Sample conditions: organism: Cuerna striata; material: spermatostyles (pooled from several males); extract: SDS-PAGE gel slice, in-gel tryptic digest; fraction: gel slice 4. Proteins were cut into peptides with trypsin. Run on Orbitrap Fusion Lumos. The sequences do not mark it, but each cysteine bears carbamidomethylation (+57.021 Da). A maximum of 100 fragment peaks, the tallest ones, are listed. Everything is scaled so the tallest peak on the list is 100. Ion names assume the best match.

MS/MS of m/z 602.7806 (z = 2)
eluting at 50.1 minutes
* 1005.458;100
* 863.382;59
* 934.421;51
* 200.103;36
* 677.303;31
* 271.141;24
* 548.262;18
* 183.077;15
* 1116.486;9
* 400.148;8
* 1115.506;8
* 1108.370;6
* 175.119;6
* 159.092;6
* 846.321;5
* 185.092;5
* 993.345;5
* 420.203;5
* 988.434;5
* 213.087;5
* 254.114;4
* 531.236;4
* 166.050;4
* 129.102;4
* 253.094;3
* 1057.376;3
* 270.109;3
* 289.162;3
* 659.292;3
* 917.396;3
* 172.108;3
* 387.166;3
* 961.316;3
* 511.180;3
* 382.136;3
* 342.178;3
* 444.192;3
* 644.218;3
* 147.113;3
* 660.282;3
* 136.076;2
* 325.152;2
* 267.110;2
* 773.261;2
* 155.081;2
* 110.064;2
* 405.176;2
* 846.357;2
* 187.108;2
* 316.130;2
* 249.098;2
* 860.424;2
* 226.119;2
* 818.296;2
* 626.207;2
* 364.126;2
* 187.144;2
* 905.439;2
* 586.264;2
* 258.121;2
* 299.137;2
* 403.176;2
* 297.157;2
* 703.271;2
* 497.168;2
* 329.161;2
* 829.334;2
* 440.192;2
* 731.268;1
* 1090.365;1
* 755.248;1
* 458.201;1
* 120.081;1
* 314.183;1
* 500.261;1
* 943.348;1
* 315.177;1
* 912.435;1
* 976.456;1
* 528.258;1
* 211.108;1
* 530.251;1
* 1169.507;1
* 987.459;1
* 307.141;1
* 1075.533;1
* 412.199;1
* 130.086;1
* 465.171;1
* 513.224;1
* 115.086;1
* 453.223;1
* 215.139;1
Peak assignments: 159.092 -> imm(W), 172.108 -> a2, 175.119 -> y1, 183.077 -> b2-NH3, 200.103 -> b2, 254.114 -> b3-NH3, 271.141 -> b3, 289.162 -> y2, 314.183 -> a4, 316.130 -> int. WE, 325.152 -> b4-NH3, 329.161 -> int. AAW, 342.178 -> b4, 387.166 -> int. AWE, 403.176 -> y3-NH3, 420.203 -> y3, 458.201 -> int. AAWE, 500.261 -> a5, 528.258 -> b5, 530.251 -> y4-H2O, 531.236 -> y4-NH3, 548.262 -> y4, 659.292 -> y5-H2O, 660.282 -> y5-NH3, 677.303 -> y5, 846.357 -> y6-NH3, 863.382 -> y6, 917.396 -> y7-NH3, 934.421 -> y7, 988.434 -> y8-NH3, 1005.458 -> y8, 1115.506 -> y9-H2O, 1116.486 -> y9-NH3
Leading candidate: AQAAWEQMNR - very high, 99%
Monoisotopic mass: 1203.5455 Da; Share of listed intensity explained: 75%; Bond coverage: 8 of 9; Observed mass: 1203.547 Da; Order not fixed by the main ion series: A1-Q2